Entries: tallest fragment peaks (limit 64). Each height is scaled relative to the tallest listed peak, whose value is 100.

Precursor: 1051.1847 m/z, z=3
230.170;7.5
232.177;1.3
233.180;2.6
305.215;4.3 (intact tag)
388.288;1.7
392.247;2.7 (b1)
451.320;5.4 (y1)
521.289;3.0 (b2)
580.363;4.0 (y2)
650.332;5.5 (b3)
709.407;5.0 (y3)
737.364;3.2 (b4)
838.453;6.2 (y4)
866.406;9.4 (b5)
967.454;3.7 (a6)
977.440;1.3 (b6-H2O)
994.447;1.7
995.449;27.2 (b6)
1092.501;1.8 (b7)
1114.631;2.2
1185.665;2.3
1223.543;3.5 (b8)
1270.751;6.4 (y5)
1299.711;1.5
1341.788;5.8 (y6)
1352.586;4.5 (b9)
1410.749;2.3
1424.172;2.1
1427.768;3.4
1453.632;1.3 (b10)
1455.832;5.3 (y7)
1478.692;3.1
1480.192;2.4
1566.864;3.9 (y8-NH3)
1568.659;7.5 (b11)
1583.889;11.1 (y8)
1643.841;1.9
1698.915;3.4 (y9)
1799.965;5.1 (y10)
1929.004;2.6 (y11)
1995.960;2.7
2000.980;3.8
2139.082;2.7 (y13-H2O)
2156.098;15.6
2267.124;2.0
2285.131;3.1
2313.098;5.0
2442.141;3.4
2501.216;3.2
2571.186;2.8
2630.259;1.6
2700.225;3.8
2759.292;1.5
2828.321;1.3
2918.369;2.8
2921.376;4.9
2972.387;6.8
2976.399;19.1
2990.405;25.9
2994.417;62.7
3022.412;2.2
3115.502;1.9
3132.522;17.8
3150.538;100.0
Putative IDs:
- (+304.21)-SEESEEPMETDQNAK(+304.21)EEEK(+304.21) 0.99
Modified residues: a TMTpro tag on the N-terminus, a TMTpro tag on K15 and a TMTpro tag on K19; Elemental formula: C112[13C]21H214N26[15N]6O52S; Monoisotopic mass: 3150.5332 Da; Intensity explained: 31%; Bonds covered: 18 of 18; Protein's organism: Rattus norvegicus; Precursor neutral mass: 3150.532 Da; Stretches of unproven order: none

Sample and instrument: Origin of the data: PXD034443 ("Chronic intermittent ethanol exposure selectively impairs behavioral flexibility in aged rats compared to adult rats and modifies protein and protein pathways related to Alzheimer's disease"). organism=Rattus norvegicus. Experimental condition: material: hippocampus; time: young adult (8 weeks old at start); tmt mix: ethanol gavage and water gavage rats; fraction: 2. The proteins had been digested by trypsin. The experiment used Q Exactive HF as its mass spectrometer.